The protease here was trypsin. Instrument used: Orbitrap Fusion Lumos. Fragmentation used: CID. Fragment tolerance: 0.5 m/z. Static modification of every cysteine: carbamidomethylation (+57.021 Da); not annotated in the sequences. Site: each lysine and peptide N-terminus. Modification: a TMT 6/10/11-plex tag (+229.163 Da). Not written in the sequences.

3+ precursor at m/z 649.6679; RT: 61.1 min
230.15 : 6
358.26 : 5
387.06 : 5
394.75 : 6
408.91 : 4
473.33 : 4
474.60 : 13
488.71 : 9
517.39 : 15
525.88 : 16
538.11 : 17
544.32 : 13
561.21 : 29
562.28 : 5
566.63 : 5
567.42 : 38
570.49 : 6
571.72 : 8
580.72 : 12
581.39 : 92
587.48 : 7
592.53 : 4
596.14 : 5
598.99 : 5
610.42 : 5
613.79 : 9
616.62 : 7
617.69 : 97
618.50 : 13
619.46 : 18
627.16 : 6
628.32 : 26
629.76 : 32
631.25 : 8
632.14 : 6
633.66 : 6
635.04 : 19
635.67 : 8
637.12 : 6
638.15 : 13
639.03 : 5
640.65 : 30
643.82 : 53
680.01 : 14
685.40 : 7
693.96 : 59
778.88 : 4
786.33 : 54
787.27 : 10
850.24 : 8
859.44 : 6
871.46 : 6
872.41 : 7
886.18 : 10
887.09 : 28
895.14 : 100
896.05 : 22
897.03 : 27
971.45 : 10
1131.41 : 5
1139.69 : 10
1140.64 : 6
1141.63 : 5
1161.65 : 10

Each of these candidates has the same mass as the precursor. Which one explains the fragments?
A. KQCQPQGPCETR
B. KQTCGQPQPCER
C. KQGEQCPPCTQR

B = KQTCGQPQPCER. Series b and y, matched ions: 5 for A, 16 for B and 6 for C.

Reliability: very strong, 99%
Matched peaks: 561.21 = y(4), 786.33 = y(6) +PQ, 971.45 = y(8) +GQ, 1131.41 = y(9) +C, 587.48 = b(1) +K, 358.26 = b(2)²⁺ +Q, 408.91 = b(3)²⁺ +T, 488.71 = b(4)²⁺ +C, 517.39 = b(5)²⁺ +G, 1161.65 = b(6) +Q, 581.39 = b(6)²⁺, 629.76 = b(7)²⁺ +P, 693.96 = b(8)²⁺ +Q, 887.09 = b(11)²⁺ +PCE, 544.32 = y(4)-NH3, 643.82 = parent-H2O³⁺, 562.28 = y(4) isotope, 787.27 = y(6) isotope